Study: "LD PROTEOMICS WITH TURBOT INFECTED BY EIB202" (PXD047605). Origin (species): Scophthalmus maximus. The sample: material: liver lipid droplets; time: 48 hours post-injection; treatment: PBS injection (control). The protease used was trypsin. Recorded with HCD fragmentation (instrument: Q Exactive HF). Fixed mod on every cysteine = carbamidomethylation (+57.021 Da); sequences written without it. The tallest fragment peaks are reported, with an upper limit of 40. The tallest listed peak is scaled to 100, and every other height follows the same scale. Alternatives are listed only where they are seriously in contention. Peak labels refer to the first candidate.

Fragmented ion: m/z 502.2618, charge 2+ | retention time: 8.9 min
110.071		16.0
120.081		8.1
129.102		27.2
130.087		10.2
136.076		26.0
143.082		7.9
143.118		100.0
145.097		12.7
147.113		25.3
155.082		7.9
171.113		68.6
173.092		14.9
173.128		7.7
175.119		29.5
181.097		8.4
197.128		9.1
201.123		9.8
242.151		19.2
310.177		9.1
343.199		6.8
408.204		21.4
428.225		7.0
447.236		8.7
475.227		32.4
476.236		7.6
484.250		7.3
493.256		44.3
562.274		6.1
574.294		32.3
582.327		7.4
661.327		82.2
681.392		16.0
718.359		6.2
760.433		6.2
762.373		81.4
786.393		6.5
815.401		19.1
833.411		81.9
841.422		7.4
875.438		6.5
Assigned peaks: 143.118 -> a2, 661.327 -> y6, 833.411 -> y8, 762.373 -> y7, 171.113 -> b2, 493.256 -> parent-18(2+), 475.227 -> y4, 574.294 -> y5, 175.119 -> y1, 408.204 -> y8-18(2+), 242.151 -> b3, 815.401 -> y8-18, 173.092 -> int AT, 145.097 -> int AT-28, 155.082 -> int AT-18, 343.199 -> b4
First choice: GLATSVNADR
Chance of being right: 99%
PTMs: none | Chemical formula: C40H70N14O16 | Calculated mass: 1002.5094 Da | Mass error: -0.4 ppm | Share of listed intensity explained: 72% | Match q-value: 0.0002 | Precursor neutral mass: 1002.509 Da | Order not fixed by the main ion series: G1-L2, N7-D9